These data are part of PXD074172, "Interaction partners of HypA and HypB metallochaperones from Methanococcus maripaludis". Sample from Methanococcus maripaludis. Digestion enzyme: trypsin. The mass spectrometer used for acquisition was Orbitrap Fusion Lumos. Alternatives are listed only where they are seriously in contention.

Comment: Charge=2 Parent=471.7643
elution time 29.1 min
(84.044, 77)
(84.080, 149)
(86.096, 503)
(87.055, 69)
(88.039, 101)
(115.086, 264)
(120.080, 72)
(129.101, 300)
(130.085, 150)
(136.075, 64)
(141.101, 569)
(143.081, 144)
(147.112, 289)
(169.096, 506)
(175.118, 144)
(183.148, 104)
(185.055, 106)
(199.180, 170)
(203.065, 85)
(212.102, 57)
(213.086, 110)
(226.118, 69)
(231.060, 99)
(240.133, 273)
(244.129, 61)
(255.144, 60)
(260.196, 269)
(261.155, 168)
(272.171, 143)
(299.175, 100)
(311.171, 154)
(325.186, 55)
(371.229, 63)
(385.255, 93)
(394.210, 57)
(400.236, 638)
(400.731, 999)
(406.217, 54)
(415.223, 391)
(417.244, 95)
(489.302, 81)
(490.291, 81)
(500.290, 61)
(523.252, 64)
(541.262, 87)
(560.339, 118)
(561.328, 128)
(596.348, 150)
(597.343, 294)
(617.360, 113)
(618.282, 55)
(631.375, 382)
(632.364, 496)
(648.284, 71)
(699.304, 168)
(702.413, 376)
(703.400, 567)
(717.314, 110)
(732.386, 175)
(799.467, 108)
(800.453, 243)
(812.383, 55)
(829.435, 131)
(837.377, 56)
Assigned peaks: y1 +K 147.112; y4 +AQA 417.244; y6 +TV 617.360; y7 +D 732.386; y8 +P 829.435; y8^2 415.223; y1-H2O 129.101; y1-NH3 130.085; y8-H2O^2 406.217; a2 183.148; immonium Q-NH3 84.044; immonium K-NH3 84.080; immonium L/I 86.096; immonium D 88.039
Best hit: IPDTVAQAK
Probability correct: 0.85
Alternatives: none found
Calculated mass: 941.5182 Da; Bond coverage: 5 of 8; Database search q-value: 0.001; Protein's organism: Methanococcus maripaludis